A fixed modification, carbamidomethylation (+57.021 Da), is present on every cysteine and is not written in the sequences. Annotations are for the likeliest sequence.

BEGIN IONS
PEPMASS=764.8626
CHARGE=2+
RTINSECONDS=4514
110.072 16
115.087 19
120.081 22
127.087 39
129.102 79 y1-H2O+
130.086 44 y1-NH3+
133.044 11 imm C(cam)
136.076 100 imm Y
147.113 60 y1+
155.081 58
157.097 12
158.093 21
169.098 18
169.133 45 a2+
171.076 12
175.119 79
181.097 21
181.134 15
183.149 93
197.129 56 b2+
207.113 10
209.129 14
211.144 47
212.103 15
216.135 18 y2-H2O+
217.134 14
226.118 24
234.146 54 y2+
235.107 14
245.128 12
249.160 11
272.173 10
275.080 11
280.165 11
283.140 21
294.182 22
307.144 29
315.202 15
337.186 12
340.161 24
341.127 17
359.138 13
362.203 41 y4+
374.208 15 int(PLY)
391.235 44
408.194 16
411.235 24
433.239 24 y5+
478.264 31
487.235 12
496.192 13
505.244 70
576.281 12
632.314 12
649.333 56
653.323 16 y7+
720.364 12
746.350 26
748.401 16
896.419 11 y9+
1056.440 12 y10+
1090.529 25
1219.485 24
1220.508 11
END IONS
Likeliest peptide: VPLYCNEGYAGASK
Chance of being right: 99%
Modifications: only the fixed ones
Elemental formula: C67H101N17O22S
Calculated mass: 1527.7028 Da
Explained intensity: 33%
Bonds covered: 8 of 13
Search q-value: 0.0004
Protein: Intraflagellar transport protein 121 (CHLRE_11g475000v5, A8JFR3)
Protein positions: 195-208
Stretches of unproven order: V1-P2, L3-Y4, N6-E7, G8-Y9, G11-A12
Probable co-eluting peptide: GPAGGVGGGGGGGGGVSPFK [z=2] - b2+ 155.081, b3+ 226.118, b4+ 283.140, y2+ 294.182, b5+ 340.161, y3+ 391.235, y4+ 478.264, y8+ 748.401, y14+ 1090.529

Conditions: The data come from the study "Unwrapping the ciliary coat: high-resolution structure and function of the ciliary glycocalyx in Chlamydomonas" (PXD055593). Sample origin: Chlamydomonas reinhardtii. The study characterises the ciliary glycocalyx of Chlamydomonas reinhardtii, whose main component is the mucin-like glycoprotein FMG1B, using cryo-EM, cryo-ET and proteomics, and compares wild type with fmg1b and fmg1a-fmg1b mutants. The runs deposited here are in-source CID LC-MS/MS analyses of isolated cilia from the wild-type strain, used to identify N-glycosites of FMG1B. Experimental condition: strain: M32; genotype: wild type; material: isolated cilia. The proteins underwent trypsin digestion. Spectra were acquired by HCD fragmentation; the instrument was Q Exactive HF.